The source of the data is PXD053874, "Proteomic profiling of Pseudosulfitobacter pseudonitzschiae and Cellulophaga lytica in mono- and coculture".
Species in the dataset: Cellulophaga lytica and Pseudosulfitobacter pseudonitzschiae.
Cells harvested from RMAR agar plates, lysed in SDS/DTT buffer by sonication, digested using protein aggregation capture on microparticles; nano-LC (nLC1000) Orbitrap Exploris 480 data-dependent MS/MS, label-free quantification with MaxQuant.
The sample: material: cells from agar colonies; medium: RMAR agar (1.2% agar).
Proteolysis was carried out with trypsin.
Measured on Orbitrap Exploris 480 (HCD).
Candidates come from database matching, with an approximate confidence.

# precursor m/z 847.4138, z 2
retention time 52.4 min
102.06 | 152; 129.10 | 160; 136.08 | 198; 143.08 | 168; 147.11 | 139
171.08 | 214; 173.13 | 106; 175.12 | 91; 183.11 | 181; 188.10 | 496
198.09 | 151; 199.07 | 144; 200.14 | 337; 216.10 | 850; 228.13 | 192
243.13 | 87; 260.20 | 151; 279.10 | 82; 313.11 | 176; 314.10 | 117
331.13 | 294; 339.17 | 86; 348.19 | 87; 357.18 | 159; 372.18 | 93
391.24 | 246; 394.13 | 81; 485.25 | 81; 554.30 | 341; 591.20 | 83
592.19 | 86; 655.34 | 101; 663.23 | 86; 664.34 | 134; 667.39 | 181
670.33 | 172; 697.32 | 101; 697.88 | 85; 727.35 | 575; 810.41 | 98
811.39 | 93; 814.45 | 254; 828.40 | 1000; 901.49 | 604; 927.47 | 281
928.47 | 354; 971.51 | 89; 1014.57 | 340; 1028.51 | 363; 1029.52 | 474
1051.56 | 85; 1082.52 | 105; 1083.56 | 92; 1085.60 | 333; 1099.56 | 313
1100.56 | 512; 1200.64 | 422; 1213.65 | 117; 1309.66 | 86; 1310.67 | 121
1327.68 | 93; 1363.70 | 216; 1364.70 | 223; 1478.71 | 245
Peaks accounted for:
129.10	y1-H2O
136.08	imm. Y
147.11	y1
188.10	a2
198.09	b2-H2O
199.07	b2-NH3
216.10	b2
260.20	y2
279.10	internal DY
313.11	b3-H2O
314.10	b3-NH3
331.13	b3
348.19	internal LSF
391.24	y3
394.13	internal DYD
554.30	y4
591.20	b5-H2O
592.19	b5-NH3
663.23	b6-NH3
667.39	y5
814.45	y6
901.49	y7
1014.57	y8
1085.60	y9
1200.64	y10
1363.70	y11
1364.70	y11 iso1
1478.71	y12
Possible sequences:
* NTDYDALSFLYMLK (prob. 0.99)
Modified residues: none
Elemental formula: C78H116N16O24S
Calculated mass: 1692.8069 Da
Mass error: +3.6 ppm
Bond coverage: 12 of 13
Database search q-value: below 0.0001
From protein: Uncharacterized protein (Celly_0349, F0RHS5)
Neutral mass: 1692.813 Da
Order taken from the database: N1-T2
Another precursor seems to contribute: QVEIDEKLLEEIATVTGGQYFR (3+, m/z 846.78): y1 175.12, b2 228.13, b3 357.18, y3 485.25, y5 670.33, y6 727.35, y7 828.40, y8 927.47, y9 1028.51, y10 1099.56